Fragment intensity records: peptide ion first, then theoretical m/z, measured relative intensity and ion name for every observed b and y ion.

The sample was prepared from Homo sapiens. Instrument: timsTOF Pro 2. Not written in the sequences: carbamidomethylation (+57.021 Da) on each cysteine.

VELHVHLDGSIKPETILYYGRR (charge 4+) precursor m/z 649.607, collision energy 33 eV
500.764	999	b9++
521.296	538	y8++
551.305	507	y4
578.330	190	b5
634.343	420	y10++
715.389	768	b6
826.960	533	y14++
884.473	594	y15++
884.983	610	b16++
943.500	635	b8
1009.545	584	y17++

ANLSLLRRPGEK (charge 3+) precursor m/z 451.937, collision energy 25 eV
299.171	109	b3
371.720	164	y6++
428.262	134	y7++
430.230	54	y4
484.804	327	y8++
511.317	121	b9++
528.320	999	y9++
539.828	96	b10++
584.862	411	y10++
586.331	23	y5
604.349	140	b11++
612.372	84	b6
641.883	562	y11++
1021.627	54	b9

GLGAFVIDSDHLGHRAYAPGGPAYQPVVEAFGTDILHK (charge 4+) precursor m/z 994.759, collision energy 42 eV
510.340	615	y4
545.308	880	b6
625.367	217	y5
726.414	887	y6
777.420	768	y14++
783.436	664	y7
930.504	398	y8
940.974	999	b18++
942.996	831	y17++
975.478	314	b10
1212.098	566	b24++
1225.621	768	b12
1276.127	510	b25++
1419.702	636	b14

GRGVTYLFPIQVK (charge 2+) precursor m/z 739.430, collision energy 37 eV
246.181	999	y2
374.240	514	y3
487.324	676	y4
584.377	691	y5
634.331	588	b6
731.445	874	y6
747.415	757	b7
894.483	867	b8
991.536	610	b9
1007.592	610	y8
1104.620	779	b10
1232.679	132	b11
1331.747	198	b12

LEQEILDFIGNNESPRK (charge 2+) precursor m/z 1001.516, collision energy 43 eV
400.267	698	y3
500.235	452	b4
613.319	572	b5
726.403	540	b6
841.430	371	b7
901.449	999	y8
988.499	502	b8
1014.533	358	y9
1161.601	339	y10
1276.628	647	y11
1389.712	119	y12

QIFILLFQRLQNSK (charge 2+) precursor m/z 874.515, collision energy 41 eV
242.150	442	b2
348.188	223	y3
389.218	282	b3
476.246	323	y4
502.302	617	b4
615.386	617	b5
728.471	275	b6
745.432	208	y6
873.490	175	y7
875.539	999	b7
1003.598	349	b8
1020.559	301	y8
1133.643	126	y9
1159.699	297	b9
1246.727	252	y10
1359.811	78	y11
1506.879	271	y12
1514.884	145	b12

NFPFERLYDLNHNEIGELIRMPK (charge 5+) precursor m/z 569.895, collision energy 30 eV
262.119	534	b2
359.171	505	b3
375.206	482	y3
379.241	999	y6++
472.273	539	y8++
506.240	281	b4
528.815	75	y9++
531.307	477	y4
593.337	580	y10++
644.391	212	y5
650.358	551	y11++
718.888	528	y12++
757.475	201	y6
775.909	574	y13++
791.383	379	b6
886.518	539	y7
889.965	660	y15++
943.539	597	y8
1056.623	149	y9

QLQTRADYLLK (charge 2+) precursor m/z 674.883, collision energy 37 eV
260.197	970	y2
373.281	583	y3
536.344	467	y4
627.357	394	b5
722.408	729	y6
813.421	868	b7
976.485	635	b8
979.557	131	y8
1089.569	999	b9
1107.616	518	y9
1202.653	773	b10
1220.700	357	y10

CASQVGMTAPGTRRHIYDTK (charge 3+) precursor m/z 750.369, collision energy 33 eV
232.075	551	b2
447.166	532	b4
546.234	672	b5
707.881	480	y12++
758.405	768	y13++
823.925	890	y14++
852.436	679	y15++
901.970	461	y16++
943.959	999	b17++
965.999	621	y17++
1001.473	416	b18++
1009.515	711	y18++

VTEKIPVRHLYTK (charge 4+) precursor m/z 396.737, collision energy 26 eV
248.160	109	y2
331.187	166	y5++
384.237	154	b7++
411.224	365	y3
458.261	66	b4
458.772	124	y7++
462.287	192	b8++
507.298	999	y8++
524.308	140	y4
530.817	168	b9++
563.840	150	y9++
587.359	135	b10++
627.888	267	y10++
661.367	110	y5
692.409	196	y11++
767.466	54	b7
817.468	146	y6
916.536	112	y7
923.567	88	b8
1013.589	414	y8
1126.673	217	y9

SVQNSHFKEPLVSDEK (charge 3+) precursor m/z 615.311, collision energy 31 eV
315.166	448	b3
394.213	477	y7++
478.214	517	y4
516.241	517	b5
529.257	815	b9++
577.283	924	y5
577.783	190	b10++
653.300	327	b6
690.367	620	y6
708.362	999	y12++
765.383	763	y13++
784.889	712	b14++
787.420	769	y7
829.413	620	y14++
878.947	511	y15++
1044.557	356	y9
1057.506	580	b9
1191.626	149	y10

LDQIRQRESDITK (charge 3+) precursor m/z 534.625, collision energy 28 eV
248.160	543	y2
357.177	268	b3
361.245	409	y3
621.315	999	b10++
677.857	476	b11++
728.381	488	b12++
744.892	472	y12++
754.421	393	b6

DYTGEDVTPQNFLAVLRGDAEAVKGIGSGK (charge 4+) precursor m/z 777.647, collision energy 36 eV
279.098	397	b2
380.145	999	b3
437.167	570	b4
518.293	538	y6
566.209	487	b5
646.388	487	y7
681.236	589	b6
729.407	563	y15++
780.305	391	b7
881.352	64	b8
944.536	327	y19++
945.536	416	y10
960.479	659	b17++
1001.558	487	y20++
1016.573	391	y11
1065.587	813	y21++
1114.113	960	y22++
1164.637	570	y23++